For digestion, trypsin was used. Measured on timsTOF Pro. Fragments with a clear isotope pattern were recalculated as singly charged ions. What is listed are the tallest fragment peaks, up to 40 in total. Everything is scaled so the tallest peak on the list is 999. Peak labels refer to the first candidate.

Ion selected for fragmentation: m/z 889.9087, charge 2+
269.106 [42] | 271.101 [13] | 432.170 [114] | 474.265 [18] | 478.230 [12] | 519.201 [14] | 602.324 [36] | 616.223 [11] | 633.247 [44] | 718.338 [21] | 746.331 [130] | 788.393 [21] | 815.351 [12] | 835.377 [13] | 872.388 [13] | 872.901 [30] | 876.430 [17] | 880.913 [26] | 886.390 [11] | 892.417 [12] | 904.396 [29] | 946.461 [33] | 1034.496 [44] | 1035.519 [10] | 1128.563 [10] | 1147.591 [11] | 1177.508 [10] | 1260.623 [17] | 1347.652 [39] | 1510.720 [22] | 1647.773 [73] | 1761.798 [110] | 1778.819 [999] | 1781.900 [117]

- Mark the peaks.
  269.106 b2; 432.170 b3; 474.265 y4; 478.230 int YSNI; 519.201 b4; 602.324 y5; 616.223 b5-NH3; 633.247 b5; 718.338 a6; 746.331 b6; 788.393 y7; 815.351 b7-H2O; 880.913 parent-H2O 2+; 886.390 b8-H2O; 904.396 b8; 946.461 y9; 1128.563 y11-H2O; 1177.508 b11; 1260.623 y12; 1347.652 y13; 1510.720 y14; 1647.773 y15; 1778.819 parent

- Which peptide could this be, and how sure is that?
  * MHYSNISASADQALDR | very strong

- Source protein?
  Tensin-1 (TNS1, Q9HBL0), residues 253 to 268.